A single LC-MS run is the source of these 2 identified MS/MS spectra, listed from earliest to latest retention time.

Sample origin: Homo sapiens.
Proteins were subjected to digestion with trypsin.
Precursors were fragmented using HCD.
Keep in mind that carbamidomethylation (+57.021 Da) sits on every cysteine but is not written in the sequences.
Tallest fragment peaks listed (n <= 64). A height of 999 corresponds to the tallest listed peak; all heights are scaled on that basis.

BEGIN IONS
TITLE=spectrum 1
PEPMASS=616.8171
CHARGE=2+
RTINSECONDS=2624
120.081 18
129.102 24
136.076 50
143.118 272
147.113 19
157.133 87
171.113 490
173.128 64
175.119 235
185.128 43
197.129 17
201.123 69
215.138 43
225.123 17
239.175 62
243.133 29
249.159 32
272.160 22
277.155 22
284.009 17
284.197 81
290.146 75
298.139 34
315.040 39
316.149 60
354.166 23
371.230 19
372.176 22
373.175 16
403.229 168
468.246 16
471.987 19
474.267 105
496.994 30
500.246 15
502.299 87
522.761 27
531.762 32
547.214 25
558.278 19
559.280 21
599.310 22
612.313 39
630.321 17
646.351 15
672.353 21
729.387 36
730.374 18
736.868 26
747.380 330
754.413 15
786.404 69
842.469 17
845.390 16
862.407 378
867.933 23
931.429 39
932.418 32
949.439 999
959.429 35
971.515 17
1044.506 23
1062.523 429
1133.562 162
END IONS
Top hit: VALSN(deam)MNVIDR (prob. 0.99)
Mods: deamidation on N5
Bond coverage: 9 of 10
Ion assignments: 175.119 -> y1 | 290.146 -> y2 | 403.229 -> y3 | 502.299 -> y4 | 747.380 -> y6 | 862.407 -> y7 | 949.439 -> y8 | 1062.523 -> y9 | 531.762 -> y9++ | 1133.562 -> y10 | 171.113 -> b2 | 284.197 -> b3 | 371.230 -> b4 | 599.310 -> y5-NH3 | 931.429 -> y8-H2O | 932.418 -> y8-NH3 | 1044.506 -> y9-H2O | 522.761 -> y9-H2O++ | 558.278 -> y10-H2O++ | 468.246 -> b5-H2O | 143.118 -> a2 | 157.133 -> internal AL-CO | 173.128 -> internal LS-CO | 185.128 -> internal AL | 201.123 -> internal LS | 272.160 -> internal ALS | 298.139 -> internal LSN(deam)-H2O | 316.149 -> internal LSN(deam)

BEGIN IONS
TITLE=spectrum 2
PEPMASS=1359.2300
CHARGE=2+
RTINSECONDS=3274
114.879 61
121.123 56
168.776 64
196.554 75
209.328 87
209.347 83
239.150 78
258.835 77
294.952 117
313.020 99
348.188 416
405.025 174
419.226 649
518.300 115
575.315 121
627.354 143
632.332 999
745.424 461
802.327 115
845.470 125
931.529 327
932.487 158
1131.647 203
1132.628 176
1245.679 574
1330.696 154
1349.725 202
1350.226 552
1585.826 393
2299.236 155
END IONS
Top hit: VLTFALSEEVRPQDTVSVIGGVAGGSK picked at isotope +1 (prob. 0.90)
Mods: none
Bond coverage: 9 of 26
Source protein: Puromycin-sensitive aminopeptidase (NPEPPS, P55786)
Ion assignments: 348.188 -> y4 | 419.226 -> y5 | 518.300 -> y6 | 575.315 -> y7 | 632.332 -> y8 | 745.424 -> y9 | 931.529 -> y11 | 1131.647 -> y13 | 1245.679 -> b11 | 1585.826 -> b14 | 1349.725 -> precursor-H2O++ | 1350.226 -> precursor-NH3++